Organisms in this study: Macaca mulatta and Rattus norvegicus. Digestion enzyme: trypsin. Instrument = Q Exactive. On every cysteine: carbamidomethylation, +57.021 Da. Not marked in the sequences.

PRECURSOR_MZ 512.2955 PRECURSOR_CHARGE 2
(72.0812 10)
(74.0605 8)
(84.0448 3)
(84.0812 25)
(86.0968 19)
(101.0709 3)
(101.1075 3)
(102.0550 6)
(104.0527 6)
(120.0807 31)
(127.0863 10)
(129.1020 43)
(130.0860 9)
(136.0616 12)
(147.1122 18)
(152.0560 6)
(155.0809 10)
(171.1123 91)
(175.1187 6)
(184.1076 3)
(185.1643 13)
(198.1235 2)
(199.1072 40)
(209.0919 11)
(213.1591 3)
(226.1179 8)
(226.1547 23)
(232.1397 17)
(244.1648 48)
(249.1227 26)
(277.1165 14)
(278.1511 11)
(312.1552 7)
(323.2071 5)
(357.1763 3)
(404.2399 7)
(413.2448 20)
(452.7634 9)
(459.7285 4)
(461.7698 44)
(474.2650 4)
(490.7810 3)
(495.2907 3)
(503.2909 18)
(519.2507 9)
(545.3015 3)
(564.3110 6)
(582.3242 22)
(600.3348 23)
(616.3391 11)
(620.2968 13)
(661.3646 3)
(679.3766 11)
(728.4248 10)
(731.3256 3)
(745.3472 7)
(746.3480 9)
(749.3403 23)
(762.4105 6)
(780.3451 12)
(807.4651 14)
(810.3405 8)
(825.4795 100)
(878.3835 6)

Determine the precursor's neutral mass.
By the relation M = (m/z − 1.00728) × 2, M is 1022.576 Da.

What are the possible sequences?
1) TPPKSPATPK: 99%

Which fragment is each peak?
74.0605 a1, 84.0812 imm(K-NH3), 101.1075 imm(K), 129.1020 y1-H2O, 130.0860 y1-NH3, 147.1122 y1, 171.1123 a2, 199.1072 b2, 226.1547 y2-H2O, 244.1648 y2, 278.1511 b3-H2O, 323.2071 internal-PPK, 357.1763 internal-SPAT, 404.2399 y8-H2O 2+, 413.2448 y8 2+, 452.7634 y9-H2O 2+, 461.7698 y9 2+, 495.2907 y5-H2O, 503.2909 precursor-H2O 2+, 582.3242 y6-H2O, 600.3348 y6, 661.3646 b7-H2O, 679.3766 b7, 728.4248 y7, 762.4105 b8-H2O, 807.4651 y8-H2O, 825.4795 y8
Looks chimeric with: FEETTADGR/2 at m/z 513.23, with 175.1187 y1, 232.1397 y2, 277.1165 b2, 519.2507 y5, 620.2968 y6, 749.3403 y7, 878.3835 y8